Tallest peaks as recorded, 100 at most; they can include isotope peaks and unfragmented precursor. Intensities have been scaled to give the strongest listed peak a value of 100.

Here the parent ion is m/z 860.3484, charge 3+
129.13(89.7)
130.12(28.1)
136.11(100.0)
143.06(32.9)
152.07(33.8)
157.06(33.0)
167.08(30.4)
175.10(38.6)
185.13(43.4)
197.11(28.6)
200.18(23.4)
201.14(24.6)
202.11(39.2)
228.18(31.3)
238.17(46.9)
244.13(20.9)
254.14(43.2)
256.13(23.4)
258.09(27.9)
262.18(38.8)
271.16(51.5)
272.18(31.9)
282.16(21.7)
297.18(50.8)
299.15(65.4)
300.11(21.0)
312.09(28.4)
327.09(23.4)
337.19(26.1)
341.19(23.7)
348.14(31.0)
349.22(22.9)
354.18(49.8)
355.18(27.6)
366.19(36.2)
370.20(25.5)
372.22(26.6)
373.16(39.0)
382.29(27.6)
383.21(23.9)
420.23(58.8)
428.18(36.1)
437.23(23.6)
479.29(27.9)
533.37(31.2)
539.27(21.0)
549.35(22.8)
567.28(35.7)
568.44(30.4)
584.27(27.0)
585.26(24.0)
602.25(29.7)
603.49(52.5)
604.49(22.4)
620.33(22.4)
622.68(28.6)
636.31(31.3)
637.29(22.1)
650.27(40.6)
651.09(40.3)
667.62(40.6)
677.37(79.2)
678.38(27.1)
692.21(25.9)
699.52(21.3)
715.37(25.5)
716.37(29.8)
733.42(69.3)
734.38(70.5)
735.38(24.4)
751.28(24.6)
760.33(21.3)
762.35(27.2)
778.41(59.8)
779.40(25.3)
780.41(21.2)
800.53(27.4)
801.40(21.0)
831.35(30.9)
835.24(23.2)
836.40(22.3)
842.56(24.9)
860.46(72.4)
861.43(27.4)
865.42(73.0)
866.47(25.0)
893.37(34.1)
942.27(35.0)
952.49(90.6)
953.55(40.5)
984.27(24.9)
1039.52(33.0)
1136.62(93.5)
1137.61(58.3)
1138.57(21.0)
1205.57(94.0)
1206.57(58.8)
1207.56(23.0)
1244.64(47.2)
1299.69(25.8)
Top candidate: SNSTET[Phospho]LS[Phospho]PAKS[Phospho]PSSSTGSIASSR (0.45); or SNST[Phospho]ETLS[Phospho]PAKS[Phospho]PSSSTGSIASSR (0.40); or SNS[Phospho]TETLS[Phospho]PAKS[Phospho]PSSSTGSIASSR (0.10)
These differ only in where the modification sits.
Precursor neutral mass: 2578.023 Da
Peak assignments (top candidate): y1 = 175.10, y2 = 262.18, y3 = 349.22, y4 = 420.23, y5 = 533.37, y6 = 620.33, y7 = 677.37, y8 = 778.41, y9 = 865.42, y10 = 952.49, y11 = 1039.52, y12 = 1136.62, y14^2 = 716.37, y16^2 = 800.53, b2 = 202.11, y2-H2O = 244.13, b3-H2O = 271.16, b4-H2O = 372.22, b6-H3PO4 = 602.25, b7-H3PO4 = 715.37, y7+i = 678.38, y8+i = 779.40, y9+i = 866.47, y10+i = 953.55, y12+i = 1137.61

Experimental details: Organism: Mus musculus. MS instrument: Orbitrap Fusion Lumos. Low-resolution MS/MS; allow 0.5 m/z on fragment masses.